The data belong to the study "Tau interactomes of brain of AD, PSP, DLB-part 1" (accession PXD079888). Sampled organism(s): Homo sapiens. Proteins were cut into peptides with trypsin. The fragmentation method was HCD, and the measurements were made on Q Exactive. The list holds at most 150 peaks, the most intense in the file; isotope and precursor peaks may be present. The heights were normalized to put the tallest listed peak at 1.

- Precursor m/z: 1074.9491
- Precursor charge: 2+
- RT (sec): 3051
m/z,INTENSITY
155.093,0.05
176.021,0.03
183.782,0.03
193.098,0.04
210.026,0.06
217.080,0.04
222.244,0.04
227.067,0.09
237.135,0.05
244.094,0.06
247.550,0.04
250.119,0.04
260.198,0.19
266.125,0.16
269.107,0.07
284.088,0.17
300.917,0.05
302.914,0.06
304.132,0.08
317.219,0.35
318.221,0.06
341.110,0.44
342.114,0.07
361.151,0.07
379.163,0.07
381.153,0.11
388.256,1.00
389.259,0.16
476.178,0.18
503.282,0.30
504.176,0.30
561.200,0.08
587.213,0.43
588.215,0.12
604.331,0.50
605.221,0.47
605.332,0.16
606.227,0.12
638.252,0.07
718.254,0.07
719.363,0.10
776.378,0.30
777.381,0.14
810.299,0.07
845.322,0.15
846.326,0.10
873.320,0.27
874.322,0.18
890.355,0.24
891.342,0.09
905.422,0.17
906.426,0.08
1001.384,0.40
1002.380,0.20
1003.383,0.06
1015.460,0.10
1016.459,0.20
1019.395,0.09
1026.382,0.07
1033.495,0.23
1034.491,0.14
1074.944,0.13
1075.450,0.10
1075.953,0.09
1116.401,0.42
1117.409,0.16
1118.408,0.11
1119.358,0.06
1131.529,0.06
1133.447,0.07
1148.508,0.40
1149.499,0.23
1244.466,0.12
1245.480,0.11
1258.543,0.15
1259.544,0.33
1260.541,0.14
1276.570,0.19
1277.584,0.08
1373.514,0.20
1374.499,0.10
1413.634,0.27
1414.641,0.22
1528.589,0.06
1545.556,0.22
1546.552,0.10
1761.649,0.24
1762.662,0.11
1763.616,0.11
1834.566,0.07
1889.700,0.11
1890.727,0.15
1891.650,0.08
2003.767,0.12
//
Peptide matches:
1. DQ(-nh3)GGYTMHQDQEGDTDAGLK - medium, 65%
2. something unlisted - very low, 35%
Precursor neutral mass: 2147.884 Da
What each peak is: int(DT) 217.080; b2 227.067; int(QD) 244.094; y2 260.198; int(HQ) 266.125; int(MH) 269.107; b3 284.088; y3 317.219; y3 13C 318.221; b4 341.110; b4 13C 342.114; int(GGYT) 379.163; int(HQD) 381.153; y4 388.256; y4 13C 389.259; a5 476.178; y5 503.282; b5 504.176; b6-H2O 587.213; b6-H2O 13C 588.215; y6 604.331; b6 605.221; y6 13C 605.332; b6 13C 606.227; b7-H2O 718.254; y7 719.363; y8 776.378; y8 13C 777.381; a8 845.322; a8 13C 846.326; b8 873.320; b8 13C 874.322; y9 905.422; y9 13C 906.426; b9 1001.384; b9 13C 1002.380; b9 13C2 1003.383; y10-H2O 1015.460; y10-NH3 1016.459; p++ 1074.944; p++ 13C 1075.450; p++ 13C2 1075.953; b10 1116.401; b10 13C 1117.409; b10 13C2 1118.408; y11 1148.508; b11 1244.466; b11 13C 1245.480; y12-H2O 1258.543; y12-NH3 1259.544; y12-NH3 13C 1260.541; y12 1276.570; y12 13C 1277.584; b12 1373.514; y13 1413.634; y13 13C 1414.641; b14 1545.556; b14 13C 1546.552; b16 1761.649; b16 13C 1762.662; b18 1889.700